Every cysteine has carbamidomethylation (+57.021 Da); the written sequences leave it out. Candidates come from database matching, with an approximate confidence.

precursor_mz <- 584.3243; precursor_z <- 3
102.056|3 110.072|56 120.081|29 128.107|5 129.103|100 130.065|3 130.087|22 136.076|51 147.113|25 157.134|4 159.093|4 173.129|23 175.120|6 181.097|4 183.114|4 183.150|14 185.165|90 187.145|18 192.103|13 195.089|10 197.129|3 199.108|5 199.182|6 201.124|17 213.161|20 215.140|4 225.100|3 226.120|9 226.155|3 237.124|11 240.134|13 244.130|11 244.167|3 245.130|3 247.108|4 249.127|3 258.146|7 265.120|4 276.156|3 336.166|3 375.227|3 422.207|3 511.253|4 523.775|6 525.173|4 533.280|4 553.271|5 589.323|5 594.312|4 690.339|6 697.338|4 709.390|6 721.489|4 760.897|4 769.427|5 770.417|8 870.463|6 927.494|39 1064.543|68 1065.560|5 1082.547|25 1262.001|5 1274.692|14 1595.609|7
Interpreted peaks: y1 at 147.113 | y2 at 276.156 | y3 at 375.227 | y7 at 769.427 | y8 at 870.463 | y9 at 927.494 | y10 at 1064.543 | y11++ at 589.323 | y12 at 1274.692 | b2 at 213.161 | y1-H2O at 129.103 | y1-NH3 at 130.087 | y2-H2O at 258.146 | y4-NH3 at 511.253 | y10-H2O++ at 523.775 | y14-H2O++ at 760.897 | a2 at 185.165 | int. TP-H2O at 181.097 | int. HG at 195.089 | int. TP at 199.108 | int. YT-CO at 237.124 | int. YT-H2O at 247.108 | int. YT at 265.120 | immonium E at 102.056 | immonium H at 110.072 | immonium Y at 136.076
Candidate sequences: {"IVYTPLHGTGALH[+15.9949]VEK": "75%"}

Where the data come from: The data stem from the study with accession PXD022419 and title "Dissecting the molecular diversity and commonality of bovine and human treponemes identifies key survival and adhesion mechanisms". Sample details: material: cell pellet. The protease here was trypsin. Instrument of acquisition: Q Exactive.